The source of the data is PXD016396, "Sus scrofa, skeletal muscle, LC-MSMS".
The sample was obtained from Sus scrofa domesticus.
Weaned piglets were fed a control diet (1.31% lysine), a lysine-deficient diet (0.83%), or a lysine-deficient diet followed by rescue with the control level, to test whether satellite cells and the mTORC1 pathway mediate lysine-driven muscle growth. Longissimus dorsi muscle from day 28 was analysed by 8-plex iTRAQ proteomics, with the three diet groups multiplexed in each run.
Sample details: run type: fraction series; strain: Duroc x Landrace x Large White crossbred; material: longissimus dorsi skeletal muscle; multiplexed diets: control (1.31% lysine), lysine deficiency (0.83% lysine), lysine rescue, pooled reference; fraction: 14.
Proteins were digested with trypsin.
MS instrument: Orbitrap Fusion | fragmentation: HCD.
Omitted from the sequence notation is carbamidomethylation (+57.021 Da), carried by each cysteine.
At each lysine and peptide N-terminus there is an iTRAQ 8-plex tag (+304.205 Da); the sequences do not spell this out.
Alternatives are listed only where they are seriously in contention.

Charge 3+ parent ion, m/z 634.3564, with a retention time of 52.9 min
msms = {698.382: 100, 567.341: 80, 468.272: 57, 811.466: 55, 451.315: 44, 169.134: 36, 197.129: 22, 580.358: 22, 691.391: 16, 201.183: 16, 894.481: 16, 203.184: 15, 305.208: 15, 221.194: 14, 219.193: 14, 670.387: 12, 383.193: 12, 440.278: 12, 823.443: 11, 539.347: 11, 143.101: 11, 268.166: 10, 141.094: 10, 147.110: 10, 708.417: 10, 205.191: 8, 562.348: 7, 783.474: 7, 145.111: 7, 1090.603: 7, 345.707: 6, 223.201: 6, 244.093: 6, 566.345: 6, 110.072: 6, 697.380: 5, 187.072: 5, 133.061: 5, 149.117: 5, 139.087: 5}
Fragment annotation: y1 at 451.315, y2 at 580.358, y3 at 708.417, y4 at 823.443, y5 at 894.481, y7 at 1090.603, b1 at 468.272, b2 at 567.341, b3 at 698.382, b4 at 811.466, y2-H2O at 562.348, y3-NH3 at 691.391, y3-H2O++ at 345.707, a1 at 440.278, a2 at 539.347, a3 at 670.387, a4 at 783.474, int(PV-CO) at 169.134, int(AD) at 187.072, int(PV) at 197.129, int(DQ) at 244.093, int(PVA) at 268.166, int(PVAD) at 383.193
Likeliest peptide: YVMLPVADQEK
Reliability: 99%
Chemical formula: C72[13C]14H141N19[15N]2O24S
Calculated monoisotopic mass: 1900.0589 Da
Error: -6.1 ppm
Bond coverage: 9 of 10
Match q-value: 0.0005
Measured neutral mass: 1900.047 Da
Order not fixed by the main ion series: P5-V6